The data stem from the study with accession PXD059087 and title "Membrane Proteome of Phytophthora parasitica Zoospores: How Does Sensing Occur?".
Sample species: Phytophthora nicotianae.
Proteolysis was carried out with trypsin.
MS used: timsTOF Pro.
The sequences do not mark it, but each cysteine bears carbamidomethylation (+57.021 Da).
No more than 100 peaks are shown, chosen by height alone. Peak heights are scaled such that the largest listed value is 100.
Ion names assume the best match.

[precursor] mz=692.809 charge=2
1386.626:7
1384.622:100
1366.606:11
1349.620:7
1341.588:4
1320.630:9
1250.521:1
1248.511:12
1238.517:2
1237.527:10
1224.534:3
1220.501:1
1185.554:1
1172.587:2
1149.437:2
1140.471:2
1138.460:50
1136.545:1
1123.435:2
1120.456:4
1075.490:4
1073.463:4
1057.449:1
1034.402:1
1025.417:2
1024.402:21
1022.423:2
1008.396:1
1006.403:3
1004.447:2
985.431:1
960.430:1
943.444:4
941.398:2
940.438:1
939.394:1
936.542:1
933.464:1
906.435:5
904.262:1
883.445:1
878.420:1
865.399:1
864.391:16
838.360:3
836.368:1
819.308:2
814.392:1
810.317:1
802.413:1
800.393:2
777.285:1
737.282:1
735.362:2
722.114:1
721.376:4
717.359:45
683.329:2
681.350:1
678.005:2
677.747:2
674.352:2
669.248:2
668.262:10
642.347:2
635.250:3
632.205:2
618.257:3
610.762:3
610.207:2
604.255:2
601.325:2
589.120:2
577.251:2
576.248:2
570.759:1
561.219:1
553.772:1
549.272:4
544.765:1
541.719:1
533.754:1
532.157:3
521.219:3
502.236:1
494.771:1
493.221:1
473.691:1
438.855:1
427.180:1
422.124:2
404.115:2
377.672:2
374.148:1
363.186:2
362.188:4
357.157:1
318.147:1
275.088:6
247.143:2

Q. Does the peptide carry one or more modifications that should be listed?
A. Yes, oxidation on M5.

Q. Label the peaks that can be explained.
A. 247.143 is b2 | 363.186 is y3 | 374.148 is int(VNC) | 493.221 is a4 | 521.219 is b4 | 549.272 is y4 | 561.219 is y9-NH3(2+) | 604.255 is b5-CH4SO | 610.762 is y10-NH3(2+) | 668.262 is b5 | 717.359 is y6 | 800.393 is y7-CH4SO | 819.308 is b7-NH3 | 864.391 is y7 | 865.399 is y7 13C | 960.430 is y8-CH4SO | 1006.403 is y8-H2O | 1022.423 is b8 | 1024.402 is y8 | 1120.456 is y9-H2O | 1138.460 is y9 | 1220.501 is b10-H2O | 1237.527 is y10

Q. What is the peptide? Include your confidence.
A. FVNCM[Oxidation]PAWDTK (0.95)